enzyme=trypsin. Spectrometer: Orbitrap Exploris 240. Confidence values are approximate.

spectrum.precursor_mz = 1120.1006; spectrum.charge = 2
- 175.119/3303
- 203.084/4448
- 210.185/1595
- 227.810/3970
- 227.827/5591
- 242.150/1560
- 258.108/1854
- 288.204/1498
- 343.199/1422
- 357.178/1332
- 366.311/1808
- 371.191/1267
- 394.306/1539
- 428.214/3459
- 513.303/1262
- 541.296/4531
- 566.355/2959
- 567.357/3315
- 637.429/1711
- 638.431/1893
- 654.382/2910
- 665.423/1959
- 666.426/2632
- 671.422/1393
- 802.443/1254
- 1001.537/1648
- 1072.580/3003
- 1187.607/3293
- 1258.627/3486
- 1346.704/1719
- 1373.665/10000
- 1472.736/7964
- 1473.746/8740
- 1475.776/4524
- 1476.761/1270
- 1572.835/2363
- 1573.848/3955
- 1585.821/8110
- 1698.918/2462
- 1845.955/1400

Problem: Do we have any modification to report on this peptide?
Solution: No.

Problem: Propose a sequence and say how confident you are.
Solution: GIAADLILVDADAAQNLESALR
ID confidence: 98%
Could also be: nothing close

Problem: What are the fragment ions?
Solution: 175.119: y1; 288.204: y2; 802.443: y7; 1001.537: y9; 1072.580: y10; 1187.607: y11; 1258.627: y12; 1373.665: y13; 1472.736: y14; 1585.821: y15; 1698.918: y16; 242.150: b3; 428.214: b5; 541.296: b6; 654.382: b7; 513.303: a6; 258.108: internal-AAD; 357.178: internal-NLE; 371.191: internal-IAAD; 1473.746: y14 iso1

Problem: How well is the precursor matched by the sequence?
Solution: Error in ppm: +0.5 (calculated m/z 1120.1001).

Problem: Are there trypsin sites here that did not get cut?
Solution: Zero.

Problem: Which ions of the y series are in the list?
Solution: y1, y2, y7, y9, y10, y11, y12, y13, y14, y15 and y16.